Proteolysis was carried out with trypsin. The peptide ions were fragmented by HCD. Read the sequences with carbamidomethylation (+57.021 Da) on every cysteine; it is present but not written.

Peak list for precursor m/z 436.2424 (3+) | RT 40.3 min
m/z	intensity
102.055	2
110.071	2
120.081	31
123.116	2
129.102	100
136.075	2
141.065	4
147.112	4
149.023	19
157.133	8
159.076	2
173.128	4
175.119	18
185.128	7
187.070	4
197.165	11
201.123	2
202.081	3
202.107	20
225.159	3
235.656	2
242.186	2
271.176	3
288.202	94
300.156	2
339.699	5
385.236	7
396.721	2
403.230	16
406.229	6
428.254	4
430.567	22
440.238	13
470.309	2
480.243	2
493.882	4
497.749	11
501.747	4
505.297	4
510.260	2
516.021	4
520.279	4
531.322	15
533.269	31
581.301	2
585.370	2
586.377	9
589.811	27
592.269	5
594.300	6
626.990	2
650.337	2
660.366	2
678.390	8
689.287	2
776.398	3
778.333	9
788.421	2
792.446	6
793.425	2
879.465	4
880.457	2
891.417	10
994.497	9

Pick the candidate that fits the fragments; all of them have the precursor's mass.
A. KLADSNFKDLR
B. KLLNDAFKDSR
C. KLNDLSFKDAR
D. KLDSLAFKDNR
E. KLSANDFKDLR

A, that is, KLADSNFKDLR. A count of matched b and y ions gives 18 for A, 4 for B, 4 for C, 4 for D and 12 for E.

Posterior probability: 0.99
Ions assigned: y(2) (288.202) | y(9)++ (533.269) | F immonium (120.081) | y(10)++ (589.811) | parent-NH3+++ (430.567) | y(1) (175.119) | y(3) (403.230) | y(4) (531.322) | y(7)++ (440.238) | y(8)++ (497.749) | y(8) (994.497) | y(5) (678.390) | int LA-CO (157.133) | int LA (185.128) | y(6) (792.446) | y(5)++ (339.699) | y(7) (879.465) | b(4) (428.254) | b(9)-NH3++ (501.747) | int AD (187.070) | b(2)-NH3 (225.159) | int SN (202.081) | b(7) (776.398) | y(2)-NH3 (271.176) | int AD-CO (159.076) | y(10)-NH3++ (581.301) | b(9)++ (510.260) | y(6)++ (396.721) | int LAD (300.156) | b(2) (242.186)